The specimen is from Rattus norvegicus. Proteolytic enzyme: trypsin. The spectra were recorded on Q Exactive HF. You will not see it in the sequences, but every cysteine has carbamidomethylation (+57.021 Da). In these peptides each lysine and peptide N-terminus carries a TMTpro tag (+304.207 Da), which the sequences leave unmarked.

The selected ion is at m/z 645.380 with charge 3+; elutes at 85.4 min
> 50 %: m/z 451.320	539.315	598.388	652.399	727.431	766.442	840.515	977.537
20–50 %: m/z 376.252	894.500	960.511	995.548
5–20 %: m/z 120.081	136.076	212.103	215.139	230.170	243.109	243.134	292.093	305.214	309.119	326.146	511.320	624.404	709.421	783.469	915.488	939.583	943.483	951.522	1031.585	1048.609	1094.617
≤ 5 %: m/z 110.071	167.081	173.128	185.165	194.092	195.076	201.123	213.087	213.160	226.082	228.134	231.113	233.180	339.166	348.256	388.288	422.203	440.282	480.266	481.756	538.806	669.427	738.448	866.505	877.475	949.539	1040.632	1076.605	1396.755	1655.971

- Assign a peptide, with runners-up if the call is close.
  AYLNQTVLEFK
Probability: 0.99
Runners-up: none found

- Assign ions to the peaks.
  imm(F) 120.08 | imm(Y) 136.08 | internal TV-CO 173.13 | internal VL-CO 185.17 | internal TV 201.12 | internal VL 213.16 | internal LE-CO 215.14 | internal LN 228.13 | internal NQ 243.11 | internal LE 243.13 | whole tag 305.21 | a(1) 348.26 | b(1) 376.25 | y(1) 451.32 | a(2) 511.32 | b(2) 539.32 | y(2) 598.39 | a(3) 624.40 | b(3) 652.40 | y(3)-H2O 709.42 | y(3) 727.43 | a(4) 738.45 | b(4) 766.44 | y(4) 840.52 | a(5) 866.51 | b(5)-NH3 877.48 | b(5) 894.50 | y(5) 939.58 | b(6)-H2O 977.54 | b(6) 995.55 | y(6) 1040.63 | b(7)-H2O 1076.61 | b(7) 1094.62

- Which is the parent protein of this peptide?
  Ubiquitin carboxyl-terminal hydrolase 47 (Usp47, A0A8I6A571), residues 756 to 766 (shared; other genes: 1).

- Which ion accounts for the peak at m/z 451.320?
  Peak at m/z 451.320, assigned y(1): the last residue (K), charge 1+.